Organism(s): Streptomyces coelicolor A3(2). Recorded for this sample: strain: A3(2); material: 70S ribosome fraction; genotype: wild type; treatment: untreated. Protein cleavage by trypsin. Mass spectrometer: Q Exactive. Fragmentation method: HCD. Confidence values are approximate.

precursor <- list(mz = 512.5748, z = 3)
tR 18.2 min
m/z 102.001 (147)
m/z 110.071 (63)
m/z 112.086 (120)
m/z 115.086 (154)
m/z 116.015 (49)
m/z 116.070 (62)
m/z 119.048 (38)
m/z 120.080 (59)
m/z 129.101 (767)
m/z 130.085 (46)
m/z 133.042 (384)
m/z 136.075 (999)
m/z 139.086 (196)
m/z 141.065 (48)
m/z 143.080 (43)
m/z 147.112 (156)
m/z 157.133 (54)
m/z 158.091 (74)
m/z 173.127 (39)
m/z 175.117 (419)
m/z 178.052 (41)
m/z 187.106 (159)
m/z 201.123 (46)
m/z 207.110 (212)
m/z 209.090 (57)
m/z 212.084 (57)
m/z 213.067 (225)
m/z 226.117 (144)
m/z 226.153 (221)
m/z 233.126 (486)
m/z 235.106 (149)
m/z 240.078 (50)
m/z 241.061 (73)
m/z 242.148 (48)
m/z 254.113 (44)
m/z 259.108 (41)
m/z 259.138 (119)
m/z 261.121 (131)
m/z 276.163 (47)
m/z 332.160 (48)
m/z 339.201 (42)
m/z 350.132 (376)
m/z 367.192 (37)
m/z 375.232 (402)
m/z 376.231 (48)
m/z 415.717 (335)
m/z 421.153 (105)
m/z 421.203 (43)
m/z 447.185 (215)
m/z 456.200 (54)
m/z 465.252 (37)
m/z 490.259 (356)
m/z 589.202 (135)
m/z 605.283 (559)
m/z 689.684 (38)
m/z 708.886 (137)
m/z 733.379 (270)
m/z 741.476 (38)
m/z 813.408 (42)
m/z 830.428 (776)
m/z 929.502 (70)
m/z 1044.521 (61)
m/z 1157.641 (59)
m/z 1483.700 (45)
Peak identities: 175.12: y1 +R; 276.16: y2 +T; 375.23: y3 +V; 490.26: y4 +D; 605.28: y5 +D; 733.38: y6 +K; 367.19: y6++; 830.43: y7 +P; 415.72: y7++; 929.50: y8 +V; 465.25: y8++; 1044.52: y9 +D; 421.15: b3 +C[+57.0215]PY; 158.09: y1-NH3; 259.14: y2-NH3; 813.41: y7-NH3; 240.08: b2-H2O; 589.20: b5-H2O; 133.04: a1; 173.13: int. VT-CO; 201.12: int. VT; 207.11: int. YA-CO; 226.15: int. PK; 233.13: int. PY-CO; 235.11: int. YA; 261.12: int. PY; 332.16: int. PYA; 350.13: int. YAD; 447.19: int. PYAD; 112.09: immonium R-NH3; 136.08: immonium Y
Match: C[+57.0215]PYADVPKDDVTR
Chance of being right: 99%
Modifications: carbamidomethylation on C1
Elemental formula: C65H102N18O23S
Share of listed intensity explained: 69%
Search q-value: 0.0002
Taxon: Streptomyces coelicolor
Measured neutral mass: 1534.703 Da
Stretches of unproven order: C1-Y3